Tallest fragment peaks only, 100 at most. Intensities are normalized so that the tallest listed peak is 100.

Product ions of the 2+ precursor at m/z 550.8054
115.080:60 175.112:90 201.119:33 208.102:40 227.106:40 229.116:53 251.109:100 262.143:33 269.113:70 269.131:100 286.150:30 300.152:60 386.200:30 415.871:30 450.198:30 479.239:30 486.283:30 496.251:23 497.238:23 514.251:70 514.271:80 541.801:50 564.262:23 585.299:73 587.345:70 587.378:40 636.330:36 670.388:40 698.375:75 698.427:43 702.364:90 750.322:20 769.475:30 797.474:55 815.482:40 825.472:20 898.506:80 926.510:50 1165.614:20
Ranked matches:
  ERIDAIVER: very high, 99%
Modified residues: none
Calculated monoisotopic mass: 1099.5986 Da
Precursor error: -2.1 ppm
Bonds covered: 7 of 8
Taxon: Bacillus subtilis
Precursor neutral mass: 1099.596 Da
Ion assignments:
286.150 b(2)
300.152 int IDA
386.200 y(3)-NH3
486.283 y(8)(2+)
496.251 b(4)-H2O
497.238 b(4)-NH3
514.271 b(4)
541.801 prec-H2O(2+)
585.299 b(5)
587.345 y(5)
670.388 a(6)
698.375 b(6)
702.364 y(6)
926.510 b(8)

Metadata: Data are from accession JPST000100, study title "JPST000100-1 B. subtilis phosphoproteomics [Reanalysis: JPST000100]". Sample organism: Bacillus subtilis. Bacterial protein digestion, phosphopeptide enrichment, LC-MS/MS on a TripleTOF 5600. The digestion used trypsin. The mass spectrometer was TripleTOF 5600.